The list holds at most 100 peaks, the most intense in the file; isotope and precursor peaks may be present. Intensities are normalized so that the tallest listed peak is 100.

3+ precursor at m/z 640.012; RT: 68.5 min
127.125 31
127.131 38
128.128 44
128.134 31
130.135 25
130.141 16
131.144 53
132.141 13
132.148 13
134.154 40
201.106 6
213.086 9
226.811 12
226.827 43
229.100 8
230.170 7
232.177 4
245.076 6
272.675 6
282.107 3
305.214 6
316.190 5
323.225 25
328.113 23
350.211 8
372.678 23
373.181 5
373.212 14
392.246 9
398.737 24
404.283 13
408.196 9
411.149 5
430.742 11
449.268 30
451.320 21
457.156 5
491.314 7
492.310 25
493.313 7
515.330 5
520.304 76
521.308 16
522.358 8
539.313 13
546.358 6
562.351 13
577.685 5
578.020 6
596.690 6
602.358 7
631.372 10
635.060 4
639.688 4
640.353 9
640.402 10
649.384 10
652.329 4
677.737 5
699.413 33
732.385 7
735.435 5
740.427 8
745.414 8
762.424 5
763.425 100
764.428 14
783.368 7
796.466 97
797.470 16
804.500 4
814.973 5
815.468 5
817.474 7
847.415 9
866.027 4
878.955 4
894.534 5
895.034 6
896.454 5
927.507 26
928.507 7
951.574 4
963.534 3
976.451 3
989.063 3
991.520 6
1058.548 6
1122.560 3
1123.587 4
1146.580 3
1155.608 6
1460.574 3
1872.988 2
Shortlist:
- (+304.21)-VSASNPMMPPSIGAVR (99%)
PTMs: a TMTpro tag on the N-terminus
Calculated mass: 1917.0137 Da
Share of listed intensity explained: 56%
Bonds covered: 11 of 15
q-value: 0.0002
Protein's organism: Bdellovibrio bacteriovorus
Order not fixed by the main ion series: I12-R16
Assigned peaks: reporter ion at 127.125, reporter ion at 127.131, reporter ion at 128.128, reporter ion at 128.134, reporter ion at 130.135, reporter ion at 130.141, reporter ion at 131.144, reporter ion at 132.141, reporter ion at 132.148, reporter ion at 134.154, internal-PM-28 at 201.106, internal-PM at 229.100, intact tag at 305.214, y7(2+) at 350.211, y8(2+) at 398.737, b1 at 404.283, b2 at 491.314, y5 at 515.330, b3 at 562.351, y6 at 602.358, b4-18 at 631.372, b4 at 649.384, y7 at 699.413, a5 at 735.435, b5-18 at 745.414, b5 at 763.425, b5+i at 764.428, y8 at 796.466, y8+i at 797.470, y9 at 927.507, y9+i at 928.507, b7 at 991.520, y10 at 1058.548, b8 at 1122.560, y11 at 1155.608

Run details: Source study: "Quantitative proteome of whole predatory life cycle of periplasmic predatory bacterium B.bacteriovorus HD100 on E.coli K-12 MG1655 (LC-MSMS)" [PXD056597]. The analysed material came from Bdellovibrio bacteriovorus HD100. Sample conditions: strain: HD100 and K-12 MG1655; material: cell pellet; genotype: wild type; medium: Ca/HEPES buffer. Digest: trypsin. Instrument = Orbitrap Fusion Lumos.